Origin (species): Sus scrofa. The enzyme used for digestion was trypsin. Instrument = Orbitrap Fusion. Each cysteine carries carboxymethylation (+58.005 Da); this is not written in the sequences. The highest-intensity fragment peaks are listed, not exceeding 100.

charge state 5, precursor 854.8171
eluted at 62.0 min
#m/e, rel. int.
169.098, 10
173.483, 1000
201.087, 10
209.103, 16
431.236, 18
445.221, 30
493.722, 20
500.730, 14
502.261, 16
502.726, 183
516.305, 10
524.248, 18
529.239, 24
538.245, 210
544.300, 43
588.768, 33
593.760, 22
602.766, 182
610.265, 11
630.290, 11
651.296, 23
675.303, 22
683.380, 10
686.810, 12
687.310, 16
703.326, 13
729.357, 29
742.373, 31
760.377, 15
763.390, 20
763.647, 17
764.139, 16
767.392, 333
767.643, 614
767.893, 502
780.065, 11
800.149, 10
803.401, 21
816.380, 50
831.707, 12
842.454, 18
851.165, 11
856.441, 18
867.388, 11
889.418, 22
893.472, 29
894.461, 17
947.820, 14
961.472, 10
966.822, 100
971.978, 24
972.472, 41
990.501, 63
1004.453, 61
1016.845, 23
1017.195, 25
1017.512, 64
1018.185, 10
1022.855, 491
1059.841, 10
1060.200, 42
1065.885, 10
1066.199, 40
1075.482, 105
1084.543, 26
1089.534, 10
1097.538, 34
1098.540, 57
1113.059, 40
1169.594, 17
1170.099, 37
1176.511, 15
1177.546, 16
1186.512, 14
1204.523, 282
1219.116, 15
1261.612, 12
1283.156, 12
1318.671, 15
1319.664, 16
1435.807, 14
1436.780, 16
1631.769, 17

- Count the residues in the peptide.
  Residues: 40.

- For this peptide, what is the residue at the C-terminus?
  R (arginine).

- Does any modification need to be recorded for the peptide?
  Yes, the peptide bears dioxidation on M15.

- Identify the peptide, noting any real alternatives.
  {"AHVHVSEEDAEPAGM[Dioxidation]LQVLGPKPTLPEGTEDTVKEDAANR": "85%"}

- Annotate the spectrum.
  - 431.236: y4
- 675.303: y6
- 803.401: y7
- 502.261: y9^2
- 703.326: y13^2
- 1631.769: y15
- 816.380: y15^2
- 971.978: y18^2
- 1084.543: y20^2
- 1113.059: y21^2
- 742.373: y21^3
- 1169.594: y22^2
- 780.065: y22^3
- 1283.156: y24^2
- 893.472: y25^3
- 947.820: y26^3
- 966.822: y27^3
- 990.501: y28^3
- 1022.855: y29^3
- 1089.534: y31^3
- 209.103: b2
- 544.300: b5
- 760.377: b7
- 889.418: b8
- 1004.453: b9
- 502.726: b9^2
- 1075.482: b10
- 538.245: b10^2
- 1204.523: b11
- 602.766: b11^2
- 651.296: b12^2
- 686.810: b13^2
- 529.239: y5-NH3
- 493.722: b9-H2O^2
- 1186.512: b11-H2O
- 593.760: b11-H2O^2
- 516.305: a5
- 169.098: int PA
- 201.087: int AE
- 630.290: int PAGM[Dioxidation]LQ
- 687.310: b13^2 iso1
- 972.472: y18^2 iso1
- 1170.099: y22^2 iso1

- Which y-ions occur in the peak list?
  y4, y6, y7, y9, y13, y15, y18, y20, y21, y22, y24, y25, y26, y27, y28, y29 and y31.

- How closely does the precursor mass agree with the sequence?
  The m/z should be 854.8172 in theory, so the error is -0.1 ppm.